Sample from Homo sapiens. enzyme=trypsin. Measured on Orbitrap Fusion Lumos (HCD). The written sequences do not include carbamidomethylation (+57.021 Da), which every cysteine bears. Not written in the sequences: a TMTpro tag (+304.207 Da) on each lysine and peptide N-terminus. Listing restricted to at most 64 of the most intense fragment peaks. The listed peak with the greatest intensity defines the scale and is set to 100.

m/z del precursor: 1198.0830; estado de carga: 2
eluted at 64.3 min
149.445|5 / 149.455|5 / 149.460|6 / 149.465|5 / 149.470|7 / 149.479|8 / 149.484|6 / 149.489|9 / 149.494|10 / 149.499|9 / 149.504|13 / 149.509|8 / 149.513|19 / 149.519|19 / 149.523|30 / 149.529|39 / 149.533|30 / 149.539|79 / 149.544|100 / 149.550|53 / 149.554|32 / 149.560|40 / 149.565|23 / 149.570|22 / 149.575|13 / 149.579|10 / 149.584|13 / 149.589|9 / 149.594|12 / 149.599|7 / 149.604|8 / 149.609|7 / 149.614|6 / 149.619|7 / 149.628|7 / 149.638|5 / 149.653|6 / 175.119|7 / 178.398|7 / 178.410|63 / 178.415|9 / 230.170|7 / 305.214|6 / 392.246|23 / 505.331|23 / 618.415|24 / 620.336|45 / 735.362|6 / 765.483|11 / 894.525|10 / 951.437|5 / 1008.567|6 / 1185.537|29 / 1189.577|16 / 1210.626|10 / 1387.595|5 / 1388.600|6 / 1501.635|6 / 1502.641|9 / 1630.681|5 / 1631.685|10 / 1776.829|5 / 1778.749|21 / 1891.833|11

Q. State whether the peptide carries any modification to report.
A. The answer is no.

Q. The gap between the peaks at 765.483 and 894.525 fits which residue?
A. The gap amounts to 129.042; the matching residue is glutamate (E) at residue mass 129.043.

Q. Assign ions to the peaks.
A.
620.336,y6
1185.537,y11
618.415,b3
505.331,b2
392.246,b1
1189.577,precursor-NH3++
765.483,b4
894.525,b5
1631.685,y15 isotope
1210.626,b8
1502.641,y14 isotope
175.119,y1
1501.635,y14
735.362,y7
1388.600,y13 isotope
1008.567,b6
305.214,cleaved tag
951.437,y9
1387.595,y13
1630.681,y15

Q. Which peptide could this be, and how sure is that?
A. SLLFENSDSFSEDSSTLGR (confident, 99%)